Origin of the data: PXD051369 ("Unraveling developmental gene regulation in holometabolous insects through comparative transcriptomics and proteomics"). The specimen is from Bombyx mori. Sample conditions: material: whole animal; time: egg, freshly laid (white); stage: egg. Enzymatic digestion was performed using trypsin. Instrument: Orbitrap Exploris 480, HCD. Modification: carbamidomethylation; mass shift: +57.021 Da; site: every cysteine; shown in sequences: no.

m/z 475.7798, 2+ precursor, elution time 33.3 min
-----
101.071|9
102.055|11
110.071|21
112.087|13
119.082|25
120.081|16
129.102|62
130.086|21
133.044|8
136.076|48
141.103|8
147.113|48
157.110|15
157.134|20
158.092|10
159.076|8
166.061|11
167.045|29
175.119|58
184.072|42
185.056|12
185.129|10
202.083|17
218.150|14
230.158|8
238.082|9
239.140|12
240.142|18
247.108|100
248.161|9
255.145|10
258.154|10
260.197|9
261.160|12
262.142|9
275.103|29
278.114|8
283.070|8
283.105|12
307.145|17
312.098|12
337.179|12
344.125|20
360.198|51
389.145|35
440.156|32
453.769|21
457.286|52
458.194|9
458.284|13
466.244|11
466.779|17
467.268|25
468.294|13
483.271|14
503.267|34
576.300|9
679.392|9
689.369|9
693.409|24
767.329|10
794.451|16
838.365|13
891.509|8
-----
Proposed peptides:
- RTPIPGGPR [near certain, 99%]
Mass error: -0.7 ppm
Matched intensity: 21%
Cleavages seen: 5 of 8
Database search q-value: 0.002
Ion assignments: imm R-NH3 = 112.087 | y1-H2O = 157.110 | y1-NH3 = 158.092 | y1 = 175.119 | a2 = 230.158 | b2-H2O = 240.142 | y2-NH3 = 255.145 | b2 = 258.154 | y5-NH3 = 466.244 | precursor-H2O^2 = 466.779 | precursor-NH3^2 = 467.268 | b4 = 468.294 | y5 = 483.271 | b7 = 679.392 | y7 = 693.409 | y8 = 794.451